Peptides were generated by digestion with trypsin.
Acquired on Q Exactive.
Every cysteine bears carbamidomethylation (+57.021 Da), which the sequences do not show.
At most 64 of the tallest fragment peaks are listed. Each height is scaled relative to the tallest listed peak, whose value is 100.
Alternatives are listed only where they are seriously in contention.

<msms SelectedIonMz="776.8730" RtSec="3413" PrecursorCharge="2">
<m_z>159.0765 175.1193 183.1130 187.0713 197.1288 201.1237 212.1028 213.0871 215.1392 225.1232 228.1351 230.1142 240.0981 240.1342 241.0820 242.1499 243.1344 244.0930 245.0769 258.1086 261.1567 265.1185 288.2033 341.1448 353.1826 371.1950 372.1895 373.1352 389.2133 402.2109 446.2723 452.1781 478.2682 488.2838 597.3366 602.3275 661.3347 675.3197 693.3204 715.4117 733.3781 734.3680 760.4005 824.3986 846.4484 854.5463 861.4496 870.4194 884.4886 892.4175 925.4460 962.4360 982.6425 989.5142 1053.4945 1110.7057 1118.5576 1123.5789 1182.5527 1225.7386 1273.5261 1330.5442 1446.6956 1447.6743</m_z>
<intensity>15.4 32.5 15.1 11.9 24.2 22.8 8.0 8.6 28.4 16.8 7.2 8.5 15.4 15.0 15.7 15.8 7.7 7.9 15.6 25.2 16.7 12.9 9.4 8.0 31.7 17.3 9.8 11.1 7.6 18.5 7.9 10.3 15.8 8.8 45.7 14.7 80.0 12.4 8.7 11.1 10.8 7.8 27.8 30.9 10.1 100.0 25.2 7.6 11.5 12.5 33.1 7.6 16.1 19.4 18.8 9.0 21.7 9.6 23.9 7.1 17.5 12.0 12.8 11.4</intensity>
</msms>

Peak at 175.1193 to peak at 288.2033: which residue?
Gap of 113.0840 observed, consistent with residue mass 113.0841 for leucine or isoleucine (L/I).

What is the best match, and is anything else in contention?
ELQEQTYPEM[Oxidation]LR (prob. 99%)

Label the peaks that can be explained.
175.1193 (y1), 215.1392 (a2), 225.1232 (b2-H2O), 243.1344 (b2), 288.2033 (y2), 353.1826 (b3-H2O), 371.1950 (b3), 597.3366 (y5-CH4SO), 661.3347 (y5), 760.4005 (y6-CH4SO), 824.3986 (y6), 861.4496 (y7-CH4SO), 925.4460 (y7), 1182.5527 (y9)